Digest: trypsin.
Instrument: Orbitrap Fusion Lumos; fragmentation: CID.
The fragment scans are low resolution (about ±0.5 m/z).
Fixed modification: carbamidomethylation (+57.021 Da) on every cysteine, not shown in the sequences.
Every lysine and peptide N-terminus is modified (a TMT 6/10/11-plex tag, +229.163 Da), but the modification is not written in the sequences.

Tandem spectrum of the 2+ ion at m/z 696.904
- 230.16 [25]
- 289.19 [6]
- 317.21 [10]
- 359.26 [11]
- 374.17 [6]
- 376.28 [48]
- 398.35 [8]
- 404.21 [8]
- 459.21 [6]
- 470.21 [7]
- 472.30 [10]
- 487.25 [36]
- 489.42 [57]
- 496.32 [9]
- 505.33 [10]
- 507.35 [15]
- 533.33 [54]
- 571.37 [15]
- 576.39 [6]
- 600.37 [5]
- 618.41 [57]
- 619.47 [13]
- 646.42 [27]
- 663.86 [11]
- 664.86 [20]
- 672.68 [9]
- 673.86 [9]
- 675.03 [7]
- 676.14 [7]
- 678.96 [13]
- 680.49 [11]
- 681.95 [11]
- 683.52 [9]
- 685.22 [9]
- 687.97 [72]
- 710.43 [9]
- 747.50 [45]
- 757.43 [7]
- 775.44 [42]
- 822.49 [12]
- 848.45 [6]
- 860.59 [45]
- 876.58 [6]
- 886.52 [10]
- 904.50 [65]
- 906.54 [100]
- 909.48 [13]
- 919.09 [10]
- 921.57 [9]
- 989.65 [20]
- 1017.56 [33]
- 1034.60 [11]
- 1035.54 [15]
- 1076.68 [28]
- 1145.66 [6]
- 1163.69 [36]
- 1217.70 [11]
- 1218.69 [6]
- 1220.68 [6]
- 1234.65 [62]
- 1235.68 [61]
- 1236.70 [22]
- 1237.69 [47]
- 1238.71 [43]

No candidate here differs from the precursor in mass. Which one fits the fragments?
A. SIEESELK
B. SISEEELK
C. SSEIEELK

SSEIEELK, candidate C.

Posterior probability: 0.99
Peak annotations:
m/z 489.42: y2
m/z 618.41: y3
m/z 747.50: y4
m/z 374.17: y4(2+)
m/z 860.59: y5
m/z 989.65: y6
m/z 1076.68: y7
m/z 317.21: b1
m/z 404.21: b2
m/z 533.33: b3
m/z 646.42: b4
m/z 775.44: b5
m/z 904.50: b6
m/z 1017.56: b7
m/z 359.26: y1-NH3
m/z 472.30: y2-NH3
m/z 600.37: y3-H2O
m/z 757.43: b5-H2O
m/z 886.52: b6-H2O
m/z 289.19: a1
m/z 505.33: a3
m/z 876.58: a6
m/z 376.28: a2 or y1
m/z 687.97: parent-H2O(2+)
m/z 619.47: y3 isotope